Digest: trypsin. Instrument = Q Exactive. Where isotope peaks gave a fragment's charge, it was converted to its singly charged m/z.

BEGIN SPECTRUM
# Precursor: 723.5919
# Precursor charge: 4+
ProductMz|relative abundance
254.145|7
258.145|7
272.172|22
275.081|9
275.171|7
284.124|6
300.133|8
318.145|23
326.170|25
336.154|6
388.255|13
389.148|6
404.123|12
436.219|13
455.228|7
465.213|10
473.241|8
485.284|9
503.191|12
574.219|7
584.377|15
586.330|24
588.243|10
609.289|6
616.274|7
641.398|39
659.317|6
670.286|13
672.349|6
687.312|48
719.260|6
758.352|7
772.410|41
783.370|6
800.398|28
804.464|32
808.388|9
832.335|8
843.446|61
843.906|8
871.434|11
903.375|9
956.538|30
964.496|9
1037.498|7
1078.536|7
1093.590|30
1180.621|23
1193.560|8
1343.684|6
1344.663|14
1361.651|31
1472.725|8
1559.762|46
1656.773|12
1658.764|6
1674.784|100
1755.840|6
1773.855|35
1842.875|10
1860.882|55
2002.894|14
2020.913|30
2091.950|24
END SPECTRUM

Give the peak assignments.
y2: 272.172
y4: 485.284
y5: 586.330
y6: 772.410
y7: 843.446
y8: 956.538
y9: 1093.590
y10: 1180.621
y11: 1343.684
y11++: 672.349
y12: 1472.725
y13: 1559.762
y14: 1674.784
y15: 1773.855
y16: 1860.882
y17: 2020.913
y18: 2091.950
b5: 588.243
b6: 687.312
b7: 800.398
b8: 871.434
y14-H2O: 1656.773
y15-H2O: 1755.840
y16-H2O: 1842.875
y17-H2O: 2002.894
b6-NH3: 670.286
b7-NH3: 783.370
a6: 659.317
int NC[+57.0215]: 275.081
int C[+57.0215]EV: 389.148
int NC[+57.0215]E: 404.123
int NC[+57.0215]EV: 503.191

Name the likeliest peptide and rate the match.
AINC[+57.0215]EVIAC[+57.0215]SVDSEYSHLAWTNVPR (confident, 99%)

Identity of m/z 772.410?
That peak, m/z 772.410, is y6: the last 6 residues (WTNVPR), charge 1+.

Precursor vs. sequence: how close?
Taking 723.5917 as the calculated m/z, the error equals +0.2 ppm.